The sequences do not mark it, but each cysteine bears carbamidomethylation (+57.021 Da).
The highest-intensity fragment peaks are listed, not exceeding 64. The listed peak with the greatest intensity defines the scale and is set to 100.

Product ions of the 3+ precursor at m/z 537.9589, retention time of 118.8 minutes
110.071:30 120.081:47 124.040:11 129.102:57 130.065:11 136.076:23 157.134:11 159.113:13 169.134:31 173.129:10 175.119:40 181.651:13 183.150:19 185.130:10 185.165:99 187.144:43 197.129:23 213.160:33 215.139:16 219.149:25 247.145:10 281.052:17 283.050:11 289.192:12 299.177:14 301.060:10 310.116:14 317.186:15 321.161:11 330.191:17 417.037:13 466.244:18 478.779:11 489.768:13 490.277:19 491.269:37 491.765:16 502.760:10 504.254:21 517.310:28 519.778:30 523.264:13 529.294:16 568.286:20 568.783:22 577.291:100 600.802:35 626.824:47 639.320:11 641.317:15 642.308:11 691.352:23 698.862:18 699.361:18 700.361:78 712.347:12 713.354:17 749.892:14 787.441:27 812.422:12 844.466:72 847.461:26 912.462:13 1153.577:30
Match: LVFVN[+0.9840]GHGGNVGALTR
Confidence: very high
Calculated monoisotopic mass: 1610.8529 Da
Precursor error: +1.2 ppm
Neutral mass: 1610.855 Da
Residues the ladder does not order: G9-V11, G12-T15
Fragment assignments: 110.071 is H immonium, 120.081 is F immonium, 157.134 is AL-28 internal, 175.119 is y1, 185.130 is AL internal, 185.165 is a2, 187.144 is LT-28 internal, 197.129 is LT-18 internal, 213.160 is b2, 215.139 is LT internal, 219.149 is VF-28 internal, 247.145 is VF internal, 310.116 is N[+0.9840]GH internal, 491.269 is y10^2, 517.310 is y5, 519.778 is y11^2, 568.286 is b12-17^2, 568.783 is y12-17^2, 577.291 is y12^2, 626.824 is y13^2, 691.352 is y14-18^2, 700.361 is y14^2, 749.892 is y15^2, 787.441 is y8, 844.466 is y9, 1153.577 is y12

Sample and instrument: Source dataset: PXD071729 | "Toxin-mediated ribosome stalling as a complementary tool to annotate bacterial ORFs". Sampled organism(s): Mycobacterium tuberculosis H37Rv. For digestion, trypsin was used. Acquisition was done on Orbitrap Eclipse.